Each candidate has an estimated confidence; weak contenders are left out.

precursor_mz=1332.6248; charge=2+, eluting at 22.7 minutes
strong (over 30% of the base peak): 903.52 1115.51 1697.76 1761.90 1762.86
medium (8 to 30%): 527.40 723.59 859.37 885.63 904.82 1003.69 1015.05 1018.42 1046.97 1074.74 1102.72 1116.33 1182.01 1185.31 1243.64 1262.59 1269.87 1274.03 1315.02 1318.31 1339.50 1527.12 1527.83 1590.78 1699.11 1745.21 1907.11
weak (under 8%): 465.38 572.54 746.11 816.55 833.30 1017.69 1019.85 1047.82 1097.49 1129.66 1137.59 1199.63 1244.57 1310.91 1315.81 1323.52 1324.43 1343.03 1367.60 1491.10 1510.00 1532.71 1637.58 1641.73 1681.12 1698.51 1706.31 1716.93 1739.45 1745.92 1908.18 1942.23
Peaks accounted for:
m/z 527.40: y5
m/z 816.55: y8 +STT
m/z 903.52: y9 +S
m/z 1018.42: y10 +D
m/z 1115.51: y11 +P
m/z 1243.64: y12 +K
m/z 1590.78: y15 +TM(ox)V
m/z 1907.11: y18 +SND
m/z 1003.69: y19^2 +V
m/z 1046.97: y20^2 +S
m/z 572.54: b5
m/z 1074.74: b10
m/z 1761.90: b16
m/z 1097.49: y11-18
m/z 1102.72: y21-18^2
m/z 1532.71: b14-17
m/z 1116.33: y11 iso1
m/z 1244.57: y12 iso1
m/z 1762.86: b16 iso1
m/z 1908.18: y18 iso1
Peptide: SQVQESVSNDTM(ox)VKPDSSTTPTPGR
Estimated confidence: fairly high
Modified residues: oxidation on M12 | Formula: C107H178N32O45S | Monoisotopic mass: 2663.2345 Da | Error: +0.2 ppm | Matched intensity: 49% | Source protein: Phototropin-2 (PHOT2, P93025) | Precursor neutral mass: 2663.235 Da

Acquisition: The sample material stems from Arabidopsis thaliana. Recorded for this sample: material: recombinant phototropin2 protein. For digestion, trypsin was used. Acquired on LTQ Orbitrap with CID. The fragment scans are low resolution (about ±0.5 m/z).